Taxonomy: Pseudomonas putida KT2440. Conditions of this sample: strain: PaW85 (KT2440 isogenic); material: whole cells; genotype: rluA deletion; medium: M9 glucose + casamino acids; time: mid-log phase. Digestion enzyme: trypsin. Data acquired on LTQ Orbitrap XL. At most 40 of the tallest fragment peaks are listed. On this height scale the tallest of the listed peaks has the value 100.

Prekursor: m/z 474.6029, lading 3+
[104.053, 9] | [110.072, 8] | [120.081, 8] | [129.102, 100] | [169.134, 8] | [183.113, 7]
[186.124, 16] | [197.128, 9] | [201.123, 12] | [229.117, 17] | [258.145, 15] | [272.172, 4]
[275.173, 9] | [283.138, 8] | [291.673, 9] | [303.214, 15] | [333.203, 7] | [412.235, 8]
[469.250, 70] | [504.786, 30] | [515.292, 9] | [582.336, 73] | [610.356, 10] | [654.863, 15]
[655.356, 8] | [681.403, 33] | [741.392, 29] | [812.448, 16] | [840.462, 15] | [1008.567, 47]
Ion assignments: M immonium at 104.053; H immonium at 110.072; y1-H2O at 129.102; internal PV-CO at 169.134; internal GK at 186.124; internal PV at 197.128; a2 at 201.123; b2 at 229.117; a3 at 258.145; y2 at 275.173; y5^2+ at 291.673; y3 at 412.235; y4 at 469.250; y9^2+ at 504.786; y5 at 582.336; b6 at 610.356; y12^2+ at 654.863; y6 at 681.403; b7 at 741.392; y7 at 812.448; b8 at 840.462; y9 at 1008.567
Suggested sequence: LDGKPVMVIGHQK
Probability correct: 99%
Competing matches: n/a
Elemental formula: C63H108N18O17S
Mass error: +0.6 ppm
Share of listed intensity explained: 89%
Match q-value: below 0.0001
Organism: Pseudomonas putida